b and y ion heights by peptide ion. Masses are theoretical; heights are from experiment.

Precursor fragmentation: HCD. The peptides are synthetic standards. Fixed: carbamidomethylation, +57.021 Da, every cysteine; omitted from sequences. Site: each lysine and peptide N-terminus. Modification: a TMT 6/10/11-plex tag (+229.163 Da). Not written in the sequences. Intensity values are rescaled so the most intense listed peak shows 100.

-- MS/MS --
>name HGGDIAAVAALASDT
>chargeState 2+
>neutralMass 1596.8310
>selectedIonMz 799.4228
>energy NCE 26
235.092 <2> <y2+>
322.124 <4> <y3+>
393.162 <5> <y4+>
426.232 <19> <b7++>
475.766 <32> <b8++>
506.246 <4> <y5+>
511.285 <90> <b9++>
546.804 <100> <b10++>
577.283 <2> <y6+>
603.346 <25> <b11++>
638.864 <12> <b12++>
648.320 <3> <y7+>
682.380 <3> <b13++>
709.383 <2> <b5+>
739.894 <13> <b14++>
780.420 <4> <b6+>
851.457 <8> <b7+>
950.526 <12> <b8+>
1021.563 <9> <b9+>
1092.600 <12> <b10+>
1205.684 <7> <b11+>
1276.721 <1> <b12+>

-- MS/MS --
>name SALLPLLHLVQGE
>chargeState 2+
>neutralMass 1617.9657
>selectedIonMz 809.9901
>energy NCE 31
317.202 <2> <b1+>
333.140 <4> <y3+>
388.239 <1> <b2+>
432.209 <2> <y4+>
501.323 <8> <b3+>
537.847 <100> <b8++>
545.293 <2> <y5+>
594.389 <72> <b9++>
614.407 <22> <b4+>
643.924 <45> <b10++>
682.352 <9> <y6+>
707.953 <33> <b11++>
736.464 <8> <b12++>
824.544 <16> <b6+>
937.628 <32> <b7+>
1005.573 <4> <y9+>
1074.687 <7> <b8+>

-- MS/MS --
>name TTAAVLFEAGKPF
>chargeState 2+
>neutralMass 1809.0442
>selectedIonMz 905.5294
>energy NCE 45
263.139 <12> <y2+>
331.218 <31> <b1+>
432.266 <41> <b2+>
503.303 <68> <b3+>
574.340 <100> <b4+>
620.397 <3> <y3+>
673.408 <55> <b5+>
677.418 <6> <y4+>
748.456 <5> <y5+>
786.492 <25> <b6+>
877.498 <2> <y6+>
933.561 <6> <b7+>
1024.567 <2> <y7+>
1062.603 <7> <b8+>
1133.640 <2> <b9+>

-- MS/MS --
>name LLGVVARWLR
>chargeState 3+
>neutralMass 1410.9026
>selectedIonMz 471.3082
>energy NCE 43
175.119 <62> <y1+>
288.203 <10> <y2+>
315.695 <2> <y4++>
343.254 <36> <b1+>
351.214 <4> <y5++>
400.748 <2> <y6++>
456.338 <22> <b2+>
469.821 <27> <b7++>
474.282 <22> <y3+>
478.793 <8> <y8++>
513.360 <100> <b3+>
535.335 <19> <y9++>
562.861 <5> <b8++>
612.428 <53> <b4+>
619.403 <4> <b9++>
701.421 <3> <y5+>
711.497 <10> <b5+>
782.534 <3> <b6+>
800.489 <7> <y6+>
956.579 <5> <y8+>